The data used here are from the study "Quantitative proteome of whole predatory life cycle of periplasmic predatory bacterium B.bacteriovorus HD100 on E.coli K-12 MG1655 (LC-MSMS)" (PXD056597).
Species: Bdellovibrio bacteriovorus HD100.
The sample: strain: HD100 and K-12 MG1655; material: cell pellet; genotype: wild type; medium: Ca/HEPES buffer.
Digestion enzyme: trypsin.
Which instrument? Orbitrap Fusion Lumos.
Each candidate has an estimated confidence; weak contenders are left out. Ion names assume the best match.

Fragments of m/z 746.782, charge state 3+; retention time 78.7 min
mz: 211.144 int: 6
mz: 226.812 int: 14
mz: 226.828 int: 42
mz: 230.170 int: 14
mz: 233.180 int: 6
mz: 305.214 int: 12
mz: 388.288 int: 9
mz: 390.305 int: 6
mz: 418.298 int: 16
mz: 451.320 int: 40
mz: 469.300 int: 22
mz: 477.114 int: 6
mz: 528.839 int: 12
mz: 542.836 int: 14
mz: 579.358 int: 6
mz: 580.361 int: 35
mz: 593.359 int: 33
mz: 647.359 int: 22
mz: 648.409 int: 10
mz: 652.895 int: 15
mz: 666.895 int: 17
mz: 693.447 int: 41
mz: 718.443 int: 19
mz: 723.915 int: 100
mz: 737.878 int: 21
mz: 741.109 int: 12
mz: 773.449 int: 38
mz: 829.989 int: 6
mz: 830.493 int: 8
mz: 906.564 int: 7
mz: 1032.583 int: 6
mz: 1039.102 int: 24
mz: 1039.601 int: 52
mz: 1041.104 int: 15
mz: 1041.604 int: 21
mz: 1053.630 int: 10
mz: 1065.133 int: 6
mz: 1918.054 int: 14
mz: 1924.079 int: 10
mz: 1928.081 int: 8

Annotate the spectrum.
451.320 y1 | 580.361 y2 | 693.447 y3 | 906.564 y5 | 1053.630 y6 | 469.300 b3^2 | 542.836 b4^2 | 593.359 b5^2 | 666.895 b6^2 | 723.915 b7^2 | 773.449 b8^2 | 829.989 b9^2 | 741.109 precursor-NH3^3 | 305.214 whole tag | 830.493 b9^2 M+1

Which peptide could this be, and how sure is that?
(+304.21)-K(+304.21)AEFTFNVLEK(+304.21) (confident, 99%)

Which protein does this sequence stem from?
Sensory/regulatory protein RpfC (hik, Q6MJD1), residues 224 to 234.

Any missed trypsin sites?
1 missed, following K1.

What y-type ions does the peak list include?
y1, y2, y3, y5 and y6.

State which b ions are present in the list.
b3, b4, b5, b6, b7, b8 and b9.